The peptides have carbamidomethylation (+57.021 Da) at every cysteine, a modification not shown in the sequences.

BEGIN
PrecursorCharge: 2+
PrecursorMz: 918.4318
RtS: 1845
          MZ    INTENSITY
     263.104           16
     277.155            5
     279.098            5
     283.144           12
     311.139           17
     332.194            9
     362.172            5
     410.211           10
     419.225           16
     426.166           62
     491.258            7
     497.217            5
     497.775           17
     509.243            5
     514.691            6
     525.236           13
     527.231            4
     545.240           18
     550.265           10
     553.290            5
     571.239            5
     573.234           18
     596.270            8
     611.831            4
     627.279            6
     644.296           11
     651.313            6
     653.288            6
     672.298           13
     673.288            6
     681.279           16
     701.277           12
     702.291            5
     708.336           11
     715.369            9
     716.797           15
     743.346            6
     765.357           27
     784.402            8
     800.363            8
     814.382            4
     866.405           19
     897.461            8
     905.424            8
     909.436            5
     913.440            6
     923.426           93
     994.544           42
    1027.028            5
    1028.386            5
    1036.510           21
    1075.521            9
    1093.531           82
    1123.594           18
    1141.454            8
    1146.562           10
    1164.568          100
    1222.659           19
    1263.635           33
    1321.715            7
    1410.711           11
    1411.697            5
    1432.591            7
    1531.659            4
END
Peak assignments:
y4+	332.194
y5+ +S	419.225
y6+ +M	550.265
y7+ +T	651.313
y8+ +G	708.336
y9+ +G	765.357
y10+ +T	866.405
y11+ +G	923.426
y12+ +L	1036.510
y13+ +G	1093.531
y14+ +A	1164.568
y15+ +V	1263.635
y16+ +F	1410.711
b2+ +FD	263.104
b3+ +Y	426.166
b4+ +F	573.234
b5+ +V	672.298
b6+ +A	743.346
b7+ +G	800.363
b8+ +L	913.440
y11-H2O+	905.424
y13-H2O+	1075.521
y14-H2O+	1146.562
a4+	545.240
precursor-H2O++	909.436
int DY	279.098
int YF-CO	283.144
int YF	311.139
int DYFV	525.236
Possible peptides:
1) FDYFVAGLGTGGTMSGAGK (prob. 99%)
Modifications: none
Molecular formula: C82H122N20O26S
Monoisotopic mass: 1834.8560 Da
Bond coverage: 14 of 18
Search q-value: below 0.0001
Species: Myxococcus xanthus
Precursor neutral mass: 1834.849 Da
Residues whose order the peaks leave open: F1-D2, G16-K19
Likely also present: M[Oxidation]MGHDLPDDLYGAVVEPLGHVSAASR, charge 3, m/z 918.44; its peaks: y5+ 491.258, b6+ 701.277, y8+ 784.402, y10+ 994.544, b9+ 1028.386, y11+ 1123.594, y12+ 1222.659, y13+ 1321.715, b13+ 1432.591, b14+ 1531.659

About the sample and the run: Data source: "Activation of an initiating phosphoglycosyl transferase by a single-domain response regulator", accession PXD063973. Sample source (organism): Myxococcus xanthus DK 1622. The sample: strain: DK1622 background; material: cells. Protease: trypsin. The fragmentation method was HCD, and the measurements were made on Orbitrap Exploris 480.